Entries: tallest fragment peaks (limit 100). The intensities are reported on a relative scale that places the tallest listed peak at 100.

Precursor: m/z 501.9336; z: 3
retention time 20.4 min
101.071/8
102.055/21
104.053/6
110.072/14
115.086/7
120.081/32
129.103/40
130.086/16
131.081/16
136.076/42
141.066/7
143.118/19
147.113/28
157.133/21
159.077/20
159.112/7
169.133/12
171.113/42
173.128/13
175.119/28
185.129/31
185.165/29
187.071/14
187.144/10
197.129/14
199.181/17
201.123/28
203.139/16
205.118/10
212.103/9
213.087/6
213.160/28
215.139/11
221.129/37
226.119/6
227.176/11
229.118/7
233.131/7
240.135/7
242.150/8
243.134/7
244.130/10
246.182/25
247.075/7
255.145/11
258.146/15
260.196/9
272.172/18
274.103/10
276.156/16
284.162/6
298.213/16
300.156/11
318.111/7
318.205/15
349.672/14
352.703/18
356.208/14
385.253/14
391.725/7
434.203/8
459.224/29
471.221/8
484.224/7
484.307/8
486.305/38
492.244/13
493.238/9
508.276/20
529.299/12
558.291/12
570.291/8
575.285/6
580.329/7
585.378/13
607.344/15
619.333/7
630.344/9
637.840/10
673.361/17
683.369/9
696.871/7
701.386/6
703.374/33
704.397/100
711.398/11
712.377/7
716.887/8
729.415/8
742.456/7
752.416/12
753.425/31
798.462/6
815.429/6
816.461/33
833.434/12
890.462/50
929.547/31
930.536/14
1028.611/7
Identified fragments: 147.113 (y(1) +K); 703.374 (y(6)); 816.461 (y(7) +I); 929.547 (y(8) +L); 1028.611 (y(9) +V); 580.329 (y(10)^2+ +M); 637.840 (y(11)^2+ +D); 673.361 (y(12)^2+ +A); 159.077 (b(2) +AS); 129.103 (y(1)-18); 130.086 (y(1)-17); 244.130 (y(2)-18); 141.066 (b(2)-18); 212.103 (b(3)-18); 131.081 (a(2)); 104.053 (imm(M))
Best match: ASADMVLIGDRLDK
Probability correct: 0.99
Precursor error: +1.8 ppm
Explained intensity: 18%
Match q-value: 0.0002
Taxon: Vibrio cholerae
Looks chimeric with: LGEPVFDVK (2+), giving 171.113 (b(2)); 246.182 (y(2)); 300.156 (b(3)); 508.276 (y(4)); 607.344 (y(5)); 704.397 (y(6)); 890.462 (y(8))

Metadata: The sample was obtained from Vibrio cholerae O1 biovar El Tor str. N16961. Membrane fractions of Vibrio cholerae wild type, a glpG deletion mutant and an rssP insertion mutant were compared by label-free proteomics. The aim was to find proteins that need the rhomboid proteases GlpG or RssP for membrane localization. Sample conditions: strain: N16961; material: membrane fraction; fraction: gel band 10. Cleaved with trypsin. Note that the instrument was Orbitrap Fusion Lumos.